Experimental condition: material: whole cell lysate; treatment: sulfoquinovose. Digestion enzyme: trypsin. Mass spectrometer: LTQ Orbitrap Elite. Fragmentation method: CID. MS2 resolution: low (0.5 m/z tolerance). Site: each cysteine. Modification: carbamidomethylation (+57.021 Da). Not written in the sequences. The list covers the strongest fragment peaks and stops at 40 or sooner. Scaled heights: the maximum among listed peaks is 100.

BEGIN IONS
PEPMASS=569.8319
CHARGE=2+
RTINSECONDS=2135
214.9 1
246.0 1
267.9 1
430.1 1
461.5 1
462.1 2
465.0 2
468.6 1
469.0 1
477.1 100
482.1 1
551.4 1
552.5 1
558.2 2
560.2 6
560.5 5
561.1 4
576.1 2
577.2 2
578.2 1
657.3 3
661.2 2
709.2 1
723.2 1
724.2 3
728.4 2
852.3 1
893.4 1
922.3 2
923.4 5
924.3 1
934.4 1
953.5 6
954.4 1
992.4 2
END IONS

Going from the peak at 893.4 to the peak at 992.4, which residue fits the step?
gap=99.0; residue=valine (V); residue mass=99.1

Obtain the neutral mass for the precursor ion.
The expression (m/z − 1.00728) × 2 evaluates to 1137.649 Da.

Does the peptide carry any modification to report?
None to report.

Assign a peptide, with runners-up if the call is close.
1) ANPQAVQALVK - 0.99

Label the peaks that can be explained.
477.1: y9 2+, 953.5: y9, 657.3: y6, 728.4: y7, 465.0: b5-NH3, 558.2: y5, 992.4: b10, 954.4: y9 isotope, 893.4: b9, 482.1: b5, 709.2: b7